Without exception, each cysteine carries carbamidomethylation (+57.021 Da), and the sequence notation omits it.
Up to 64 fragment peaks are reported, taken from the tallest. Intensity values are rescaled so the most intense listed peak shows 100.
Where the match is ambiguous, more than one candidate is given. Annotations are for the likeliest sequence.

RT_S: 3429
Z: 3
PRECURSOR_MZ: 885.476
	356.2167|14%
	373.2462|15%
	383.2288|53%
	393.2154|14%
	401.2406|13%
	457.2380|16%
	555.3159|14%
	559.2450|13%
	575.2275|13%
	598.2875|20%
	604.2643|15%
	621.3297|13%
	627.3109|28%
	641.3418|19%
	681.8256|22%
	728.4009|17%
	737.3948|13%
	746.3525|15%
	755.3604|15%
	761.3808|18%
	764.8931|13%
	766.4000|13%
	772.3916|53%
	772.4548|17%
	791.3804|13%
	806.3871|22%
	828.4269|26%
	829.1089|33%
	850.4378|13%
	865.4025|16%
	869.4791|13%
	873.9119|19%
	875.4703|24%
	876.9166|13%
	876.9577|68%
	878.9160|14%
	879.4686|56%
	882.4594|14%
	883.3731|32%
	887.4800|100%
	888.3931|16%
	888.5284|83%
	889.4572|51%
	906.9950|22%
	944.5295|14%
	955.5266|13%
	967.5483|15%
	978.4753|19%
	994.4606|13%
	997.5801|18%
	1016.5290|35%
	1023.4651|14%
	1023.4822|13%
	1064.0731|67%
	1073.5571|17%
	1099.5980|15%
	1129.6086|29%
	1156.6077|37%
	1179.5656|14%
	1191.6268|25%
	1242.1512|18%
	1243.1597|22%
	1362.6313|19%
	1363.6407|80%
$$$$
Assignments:
457.2380,b5
598.2875,b7-NH3
766.4000,b17-NH3²⁺
850.4378,y17²⁺
879.4686,prec-H2O³⁺
906.9950,y18²⁺
955.5266,b10
1064.0731,y21²⁺
1099.5980,y22²⁺
1156.6077,y23²⁺
Peptide: VATANASQVLLATGGGHLVYLEIGDGK - 0.55; or another sequence or form - 0.45
Measured neutral mass: 2653.406 Da

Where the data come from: Source organism: Arabidopsis thaliana. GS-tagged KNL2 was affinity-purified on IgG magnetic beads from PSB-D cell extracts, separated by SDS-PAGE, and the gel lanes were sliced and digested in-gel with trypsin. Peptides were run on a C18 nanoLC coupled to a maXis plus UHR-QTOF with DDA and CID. Sample conditions: extract: IgG bead affinity purification, in-gel tryptic digest. Protease used: trypsin. Acquisition instrument: maXis.